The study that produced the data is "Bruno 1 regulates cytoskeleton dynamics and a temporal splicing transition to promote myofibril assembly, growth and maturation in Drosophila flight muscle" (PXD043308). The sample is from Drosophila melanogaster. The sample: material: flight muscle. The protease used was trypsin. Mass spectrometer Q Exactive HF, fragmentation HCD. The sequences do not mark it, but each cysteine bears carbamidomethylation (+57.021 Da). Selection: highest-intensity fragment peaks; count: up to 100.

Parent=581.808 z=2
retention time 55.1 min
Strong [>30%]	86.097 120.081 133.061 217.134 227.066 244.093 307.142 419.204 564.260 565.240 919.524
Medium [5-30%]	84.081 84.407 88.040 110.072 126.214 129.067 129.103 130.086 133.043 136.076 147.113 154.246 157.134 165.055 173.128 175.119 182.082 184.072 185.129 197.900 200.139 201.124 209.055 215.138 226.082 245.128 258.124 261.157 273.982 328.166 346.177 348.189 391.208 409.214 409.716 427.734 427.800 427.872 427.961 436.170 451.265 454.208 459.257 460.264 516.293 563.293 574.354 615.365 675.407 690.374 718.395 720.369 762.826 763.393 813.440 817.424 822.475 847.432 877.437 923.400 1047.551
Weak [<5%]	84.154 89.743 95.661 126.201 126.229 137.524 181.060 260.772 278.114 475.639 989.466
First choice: DQPFTILSNK
Estimated probability: 99%
Mods: none
Chemical formula: C52H83N13O17
Calculated mass: 1161.6030 Da
Bond coverage: 7 of 9
Protein's organism: Drosophila melanogaster
Measured neutral mass: 1161.601 Da
Peak labels: 147.113: y1; 261.157: y2; 348.189: y3; 574.354: y5; 675.407: y6; 822.475: y7; 919.524: y8; 460.264: y8++; 244.093: b2; 129.103: y1-H2O; 130.086: y1-NH3; 451.265: y8-H2O++; 226.082: b2-H2O; 227.066: b2-NH3; 88.040: a1; 328.166: internal-PFT-H2O; 346.177: internal-PFT; 84.081: K-NH3 immonium; 86.097: L/I immonium; 120.081: F immonium